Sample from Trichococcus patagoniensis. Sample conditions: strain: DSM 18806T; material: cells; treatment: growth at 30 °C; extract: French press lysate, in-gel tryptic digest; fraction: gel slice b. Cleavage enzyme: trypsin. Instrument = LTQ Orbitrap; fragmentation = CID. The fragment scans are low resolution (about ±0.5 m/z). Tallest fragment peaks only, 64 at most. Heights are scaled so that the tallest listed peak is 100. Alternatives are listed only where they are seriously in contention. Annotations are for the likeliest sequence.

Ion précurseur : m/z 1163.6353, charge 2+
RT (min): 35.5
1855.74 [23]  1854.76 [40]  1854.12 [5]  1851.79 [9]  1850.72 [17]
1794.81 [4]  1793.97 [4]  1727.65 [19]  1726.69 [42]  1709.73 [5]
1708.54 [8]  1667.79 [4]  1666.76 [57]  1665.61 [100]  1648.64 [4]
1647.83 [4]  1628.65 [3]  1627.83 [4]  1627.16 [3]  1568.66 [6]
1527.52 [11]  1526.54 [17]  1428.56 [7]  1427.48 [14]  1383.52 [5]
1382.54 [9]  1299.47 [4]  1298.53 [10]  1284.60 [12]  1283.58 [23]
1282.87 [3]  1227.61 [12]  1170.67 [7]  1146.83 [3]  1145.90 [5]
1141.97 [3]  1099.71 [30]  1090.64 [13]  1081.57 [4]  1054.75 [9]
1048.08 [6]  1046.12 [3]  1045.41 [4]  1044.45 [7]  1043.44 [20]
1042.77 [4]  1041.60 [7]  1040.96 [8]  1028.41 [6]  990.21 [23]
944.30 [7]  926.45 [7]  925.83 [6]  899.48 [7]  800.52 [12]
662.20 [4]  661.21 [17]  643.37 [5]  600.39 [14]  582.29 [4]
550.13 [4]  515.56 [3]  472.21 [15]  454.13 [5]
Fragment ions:
472.21 → y4
600.39 → y5
800.52 → y7
899.48 → y8
1028.41 → y9
1099.71 → y10
550.13 → y10^2+
1170.67 → y11
1283.58 → y12
1382.54 → y13
1568.66 → y14
1665.61 → y15
1793.97 → y16
1850.72 → y17
925.83 → y17^2+
990.21 → y18^2+
1054.75 → y19^2+
661.21 → b6
944.30 → b8
1043.44 → b9
1227.61 → b11
1298.53 → b12
1427.48 → b13
1526.54 → b14
1627.83 → b15
1726.69 → b16
1854.76 → b17
1090.64 → b20^2+
454.13 → y4-18
582.29 → y5-18
1081.57 → y10-18
1647.83 → y15-18
662.20 → b6 isotope
1044.45 → b9 isotope
1284.60 → y12 isotope
1299.47 → b12 isotope
1383.52 → y13 isotope
1428.56 → b13 isotope
1527.52 → b14 isotope
1628.65 → b15 isotope
1648.64 → y15-18 isotope
1666.76 → y15 isotope
1727.65 → b16 isotope
1794.81 → y16 isotope
1851.79 → y17 isotope
1855.74 → b17 isotope
Best match: SMEKGQPWVIAAEVTVKPEVK [firm, 99%]
Calculated mass: 2325.2403 Da
Precursor mass error: +6.8 ppm
Bond coverage: 17 of 20
Precursor neutral mass: 2325.256 Da
Order not shown by the fragments: S1-M2, P18-V20